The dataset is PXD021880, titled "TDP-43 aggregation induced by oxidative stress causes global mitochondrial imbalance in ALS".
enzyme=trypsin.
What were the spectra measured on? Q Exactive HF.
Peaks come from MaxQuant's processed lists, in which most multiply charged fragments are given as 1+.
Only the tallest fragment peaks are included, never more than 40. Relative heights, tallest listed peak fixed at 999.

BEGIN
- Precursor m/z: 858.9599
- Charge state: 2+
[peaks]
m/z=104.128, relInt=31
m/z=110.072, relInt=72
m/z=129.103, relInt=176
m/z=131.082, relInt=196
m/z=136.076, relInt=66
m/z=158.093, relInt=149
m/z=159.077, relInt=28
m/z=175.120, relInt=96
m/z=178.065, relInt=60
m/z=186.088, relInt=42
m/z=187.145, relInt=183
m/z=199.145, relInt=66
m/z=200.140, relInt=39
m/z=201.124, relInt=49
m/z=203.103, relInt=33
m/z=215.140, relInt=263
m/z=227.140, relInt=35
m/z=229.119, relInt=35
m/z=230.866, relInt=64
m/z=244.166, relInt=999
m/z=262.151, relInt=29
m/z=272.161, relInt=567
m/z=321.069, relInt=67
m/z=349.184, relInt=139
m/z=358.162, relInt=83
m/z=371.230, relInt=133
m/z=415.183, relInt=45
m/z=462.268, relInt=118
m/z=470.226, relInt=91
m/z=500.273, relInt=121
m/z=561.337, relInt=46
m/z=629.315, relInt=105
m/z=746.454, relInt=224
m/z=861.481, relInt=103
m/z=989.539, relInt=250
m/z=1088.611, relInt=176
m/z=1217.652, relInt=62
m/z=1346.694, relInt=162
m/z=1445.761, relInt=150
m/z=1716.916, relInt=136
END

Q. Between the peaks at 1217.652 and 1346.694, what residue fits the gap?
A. A residue mass of 129.043, that of glutamate (E), matches the observed gap of 129.042.

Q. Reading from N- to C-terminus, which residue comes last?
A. R, arginine.

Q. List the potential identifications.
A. [Carbamidomethyl]-TIVEEVQDGKVISSR
Conf.: good, 90%

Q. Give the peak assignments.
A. a2 (244.17); b2 (272.16); y9 (989.54); y7 (746.45); a1 (131.08); y10 (1088.61); y12 (1346.69); y13 (1445.76); y1-NH3 (158.09); y3 (349.18); parent (1716.92); b3 (371.23); b4 (500.27); y4 (462.27); b5 (629.32); y8 (861.48); y1 (175.12); int VEE (358.16); y11 (1217.65); int IS (201.12); y5 (561.34); int VE (229.12); y2 (262.15); b1 (159.08)

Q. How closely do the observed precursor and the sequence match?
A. Calc. m/z 858.9600, error -0.1 ppm.

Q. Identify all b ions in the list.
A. b1, b2, b3, b4 and b5.